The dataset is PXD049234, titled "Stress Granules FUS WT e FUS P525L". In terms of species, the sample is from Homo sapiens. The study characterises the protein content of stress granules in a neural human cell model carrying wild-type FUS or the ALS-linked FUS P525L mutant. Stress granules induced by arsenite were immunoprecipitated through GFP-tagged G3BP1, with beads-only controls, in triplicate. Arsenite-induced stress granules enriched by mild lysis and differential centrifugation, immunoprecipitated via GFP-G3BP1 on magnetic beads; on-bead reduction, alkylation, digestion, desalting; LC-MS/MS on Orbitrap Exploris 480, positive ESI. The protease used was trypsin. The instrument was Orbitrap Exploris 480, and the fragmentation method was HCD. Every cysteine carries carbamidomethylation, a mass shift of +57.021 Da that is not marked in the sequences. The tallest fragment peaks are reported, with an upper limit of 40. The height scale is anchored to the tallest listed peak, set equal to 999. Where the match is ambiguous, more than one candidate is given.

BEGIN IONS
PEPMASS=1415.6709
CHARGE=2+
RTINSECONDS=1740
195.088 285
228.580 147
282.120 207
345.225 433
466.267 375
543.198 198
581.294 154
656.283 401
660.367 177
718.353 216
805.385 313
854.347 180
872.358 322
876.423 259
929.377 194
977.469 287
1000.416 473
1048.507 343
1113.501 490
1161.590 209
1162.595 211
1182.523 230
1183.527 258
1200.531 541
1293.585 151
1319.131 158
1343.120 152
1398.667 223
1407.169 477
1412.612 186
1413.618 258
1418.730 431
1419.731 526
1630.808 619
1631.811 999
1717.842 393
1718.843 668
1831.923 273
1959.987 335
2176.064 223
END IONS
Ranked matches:
  GHSTCLSEGALSPDGTVLATASHDGYVK, probability 99%
Mods: only the fixed ones
Formula: C119H188N34O44S
Error: +1.2 ppm
Share of listed intensity explained: 82%
Bond coverage: 18 of 27
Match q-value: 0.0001
Order taken from the database: G1-H2, T4-C5, S7-E8, P13-D14, G15-V17, G25-K28
Peak assignments: y(4) at 466.27, y(5) at 581.29, y(6) at 718.35, y(7) at 805.39, y(8) at 876.42, y(9) at 977.47, y(10) at 1048.51, y(11) at 1161.59, y(14) at 1418.73, y(16) at 1630.81, y(17) at 1717.84, b(2) at 195.09, b(3) at 282.12, b(5) at 543.20, b(6) at 656.28, b(8) at 872.36, b(9) at 929.38, b(10) at 1000.42, b(11) at 1113.50, b(12) at 1200.53, b(14) at 1412.61, b(8)-H2O at 854.35, b(12)-H2O at 1182.52, precursor-NH3²⁺ at 1407.17, y(11) M+1 at 1162.60, b(12)-H2O M+1 at 1183.53, b(14) M+1 at 1413.62, y(14) M+1 at 1419.73, y(16) M+1 at 1631.81, y(17) M+1 at 1718.84